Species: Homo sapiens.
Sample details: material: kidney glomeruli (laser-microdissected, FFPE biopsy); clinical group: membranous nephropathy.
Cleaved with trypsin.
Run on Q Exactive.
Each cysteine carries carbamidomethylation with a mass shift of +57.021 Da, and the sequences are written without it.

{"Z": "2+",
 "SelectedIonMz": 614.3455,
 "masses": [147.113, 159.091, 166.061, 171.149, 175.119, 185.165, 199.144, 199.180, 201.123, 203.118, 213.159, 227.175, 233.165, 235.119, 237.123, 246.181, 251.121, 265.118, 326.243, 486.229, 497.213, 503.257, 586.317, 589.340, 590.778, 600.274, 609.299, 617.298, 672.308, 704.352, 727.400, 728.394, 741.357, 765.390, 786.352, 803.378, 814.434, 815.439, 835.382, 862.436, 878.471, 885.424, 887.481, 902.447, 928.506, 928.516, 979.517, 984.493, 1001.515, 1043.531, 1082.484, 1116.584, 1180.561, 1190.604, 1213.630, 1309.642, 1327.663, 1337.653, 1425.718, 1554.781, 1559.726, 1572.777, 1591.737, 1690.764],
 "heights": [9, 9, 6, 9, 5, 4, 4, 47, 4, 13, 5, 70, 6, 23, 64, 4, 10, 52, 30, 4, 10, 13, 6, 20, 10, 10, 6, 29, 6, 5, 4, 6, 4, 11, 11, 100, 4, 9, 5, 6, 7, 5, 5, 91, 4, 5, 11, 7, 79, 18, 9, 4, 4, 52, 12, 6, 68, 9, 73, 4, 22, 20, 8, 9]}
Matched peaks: 147.11 (y1), 503.26 (y4), 617.30 (y5), 803.38 (y6), 902.45 (y7), 1001.52 (y8), 227.18 (b2), 326.24 (b3), 486.23 (y4-NH3), 600.27 (y5-NH3), 786.35 (y6-NH3), 885.42 (y7-NH3), 984.49 (y8-NH3), 199.18 (a2), 171.15 (internal-VV-CO), 185.17 (internal-LV-CO), 199.14 (internal-VV), 213.16 (internal-LV), 159.09 (Imm-W)
Candidate: LLVVWNNQNK 99%
Modified residues: none
Formula: C56H90N16O15
Mass error: -0.6 ppm
Bond coverage: 6 of 9
Protein: Exostosin-2 (EXT2, Q93063)
Organism: Homo sapiens
Observed mass: 1226.676 Da